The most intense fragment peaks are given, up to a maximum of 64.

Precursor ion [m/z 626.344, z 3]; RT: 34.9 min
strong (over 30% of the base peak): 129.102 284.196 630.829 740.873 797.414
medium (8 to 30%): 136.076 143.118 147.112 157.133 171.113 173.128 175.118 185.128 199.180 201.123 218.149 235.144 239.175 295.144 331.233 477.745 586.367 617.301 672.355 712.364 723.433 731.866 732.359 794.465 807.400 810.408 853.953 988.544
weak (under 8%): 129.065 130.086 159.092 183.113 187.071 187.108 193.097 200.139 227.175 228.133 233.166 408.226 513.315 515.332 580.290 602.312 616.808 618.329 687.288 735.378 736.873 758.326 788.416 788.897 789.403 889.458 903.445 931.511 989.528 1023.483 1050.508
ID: VAIIGYGSQGHAHALNLR
Confidence: 50%
Runners-up: VAILGYGSQGHAHALNLR [50%]
Observed mass: 1876.010 Da
Fragment annotation under the best match: [(175.118, "y1"), (515.332, "y4"), (586.367, "y5"), (723.433, "y6"), (794.465, "y7"), (931.511, "y8"), (988.544, "y9"), (602.312, "y11++"), (630.829, "y12++"), (712.364, "y13++"), (740.873, "y14++"), (797.414, "y15++"), (853.953, "y16++"), (171.113, "b2"), (284.196, "b3"), (731.866, "y14-H2O++"), (732.359, "y14-NH3++"), (788.416, "y15-H2O++"), (788.897, "y15-NH3++"), (143.118, "a2"), (157.133, "AI-CO internal"), (185.128, "AI internal"), (199.180, "II-CO internal"), (200.139, "LN-CO internal"), (227.175, "II internal"), (228.133, "LN internal"), (136.076, "imm. Y"), (789.403, "y15-NH3++ M+1")]

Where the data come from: The digesting enzyme was trypsin.